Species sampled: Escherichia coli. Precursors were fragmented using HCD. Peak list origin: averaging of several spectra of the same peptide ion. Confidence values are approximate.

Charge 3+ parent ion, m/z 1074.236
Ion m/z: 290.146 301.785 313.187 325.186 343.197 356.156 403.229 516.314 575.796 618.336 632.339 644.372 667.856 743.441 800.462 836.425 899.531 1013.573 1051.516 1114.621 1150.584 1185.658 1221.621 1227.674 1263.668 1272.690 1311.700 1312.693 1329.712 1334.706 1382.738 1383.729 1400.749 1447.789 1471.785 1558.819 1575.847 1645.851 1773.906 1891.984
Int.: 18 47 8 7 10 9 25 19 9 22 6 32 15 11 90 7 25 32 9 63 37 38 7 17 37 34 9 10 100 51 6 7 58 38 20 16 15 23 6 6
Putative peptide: LGTAIDAGHTNVLALQSSAAGSATNVGVQILDR
Conf.: 99%
Modified residues: none | Formula: C136H230N42O48 | Bond coverage: 23 of 32 | Protein match: Type-1 fimbrial protein, A chain (fimA, P04128) | Location: 97-129 | Stretches of unproven order: L1-A4, I5-H9, T10-N11, D32-R33
Identified fragments: [(290.15, "y2"), (403.23, "y3"), (516.31, "y4"), (644.37, "y5"), (743.44, "y6"), (800.46, "y7"), (899.53, "y8"), (1013.57, "y9"), (1114.62, "y10"), (1185.66, "y11"), (1272.69, "y12"), (1329.71, "y13"), (1400.75, "y14"), (1471.79, "y15"), (1558.82, "y16"), (1645.85, "y17"), (1773.91, "y18"), (343.20, "b4"), (836.43, "b9"), (1051.52, "b11"), (1150.58, "b12"), (575.80, "b12 2+"), (1263.67, "b13"), (632.34, "b13 2+"), (1334.71, "b14"), (667.86, "b14 2+"), (1447.79, "b15"), (1575.85, "b16"), (1891.98, "b20"), (1311.70, "y13-H2O"), (1312.69, "y13-NH3"), (1382.74, "y14-H2O"), (1383.73, "y14-NH3"), (325.19, "b4-H2O"), (313.19, "ALQ internal")]